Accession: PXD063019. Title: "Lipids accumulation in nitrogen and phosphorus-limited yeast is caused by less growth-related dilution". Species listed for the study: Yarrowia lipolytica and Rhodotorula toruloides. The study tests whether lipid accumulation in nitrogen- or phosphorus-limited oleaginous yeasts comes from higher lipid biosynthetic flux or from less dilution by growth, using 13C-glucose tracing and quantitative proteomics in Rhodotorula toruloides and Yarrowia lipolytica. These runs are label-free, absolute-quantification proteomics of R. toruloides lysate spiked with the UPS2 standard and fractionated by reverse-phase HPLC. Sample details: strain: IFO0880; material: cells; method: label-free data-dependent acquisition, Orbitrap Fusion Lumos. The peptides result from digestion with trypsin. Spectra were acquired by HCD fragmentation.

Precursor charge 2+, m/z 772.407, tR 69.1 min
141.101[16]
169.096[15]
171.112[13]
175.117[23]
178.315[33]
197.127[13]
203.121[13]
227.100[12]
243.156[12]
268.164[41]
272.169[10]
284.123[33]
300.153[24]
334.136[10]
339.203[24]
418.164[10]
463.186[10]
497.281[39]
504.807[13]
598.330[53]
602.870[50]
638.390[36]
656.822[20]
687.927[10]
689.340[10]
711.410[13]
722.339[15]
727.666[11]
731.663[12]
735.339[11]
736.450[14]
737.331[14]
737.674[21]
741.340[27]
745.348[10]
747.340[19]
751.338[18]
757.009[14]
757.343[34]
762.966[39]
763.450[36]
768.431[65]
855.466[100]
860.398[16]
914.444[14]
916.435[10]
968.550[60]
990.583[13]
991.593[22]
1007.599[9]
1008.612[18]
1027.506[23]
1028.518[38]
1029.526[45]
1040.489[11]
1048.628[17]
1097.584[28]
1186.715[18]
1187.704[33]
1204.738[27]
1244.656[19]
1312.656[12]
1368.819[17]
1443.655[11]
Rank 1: LGEFELSGITPQPR (99%)
Modifications: none
Elemental formula: C69H110N18O22
Theoretical neutral mass: 1542.8042 Da
Explained intensity: 35%
Precursor neutral mass: 1542.799 Da
Residues whose order the peaks leave open: L1-G2, P11-Q12
Peak identities: 855.466 y8, 768.431 y7, 968.550 y9, 598.330 y5, 1029.526 b10-18, 497.281 y4, 1097.584 y10, 300.153 b3, 175.117 y1, 1244.656 y11, 171.112 b2, 711.410 y6, 272.169 y2, 334.136 int. GEF, 689.340 b6